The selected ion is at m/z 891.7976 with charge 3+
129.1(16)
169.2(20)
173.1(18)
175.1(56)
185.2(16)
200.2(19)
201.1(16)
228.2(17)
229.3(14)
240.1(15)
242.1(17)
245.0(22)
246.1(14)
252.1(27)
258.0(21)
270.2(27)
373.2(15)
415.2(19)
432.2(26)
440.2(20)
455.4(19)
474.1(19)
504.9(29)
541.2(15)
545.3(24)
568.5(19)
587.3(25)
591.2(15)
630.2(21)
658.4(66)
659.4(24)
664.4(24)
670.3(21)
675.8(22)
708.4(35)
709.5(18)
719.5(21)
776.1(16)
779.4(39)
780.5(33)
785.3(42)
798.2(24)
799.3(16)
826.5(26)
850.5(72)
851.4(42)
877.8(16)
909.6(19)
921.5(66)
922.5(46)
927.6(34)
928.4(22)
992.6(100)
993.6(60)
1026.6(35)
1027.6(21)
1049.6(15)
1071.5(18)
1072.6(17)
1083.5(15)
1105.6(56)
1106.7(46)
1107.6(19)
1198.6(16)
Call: RAPDFAPATVGDEQLIAAAAYLWAR
Confidence in the match: 0.99
PTMs: none
Elemental formula: C122H185N33O35
Intensity explained: 67%
Backbone bonds with an ion: 19 of 24
Residues whose order the peaks leave open: R1-D4, P7-A8, Q14-L15
Annotation: {"175.1": "y(1)", "246.1": "y(2)", "432.2": "y(3)", "545.3": "y(4)", "708.4": "y(5)", "779.4": "y(6)", "850.5": "y(7)", "921.5": "y(8)", "992.6": "y(9)", "1105.6": "y(10)", "440.2": "b(4)", "587.3": "b(5)", "658.4": "b(6)", "826.5": "b(8)", "927.6": "b(9)", "1026.6": "b(10)", "1083.5": "b(11)", "1198.6": "b(12)", "664.4": "b(13) 2+", "785.3": "b(15) 2+", "415.2": "y(3)-NH3", "719.5": "b(14)-H2O 2+", "776.1": "b(15)-H2O 2+", "129.1": "a(1)", "200.2": "a(2)", "228.2": "b(2) or y(2)-H2O", "659.4": "b(6) isotope", "709.5": "y(5) isotope", "851.4": "y(7) isotope", "922.5": "y(8) isotope", "928.4": "b(9) isotope", "993.6": "y(9) isotope", "1027.6": "b(10) isotope", "1106.7": "y(10) isotope"}

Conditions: Origin (species): Mycolicibacterium smegmatis. Recorded for this sample: material: whole cells; medium: Middlebrook 7H9; time: mid-exponential phase (OD600 0.8); genotype: nagA deletion mutant. Enzyme used for proteolysis: trypsin. The instrument used was Orbitrap Fusion. MS2 resolution: low (0.5 m/z tolerance).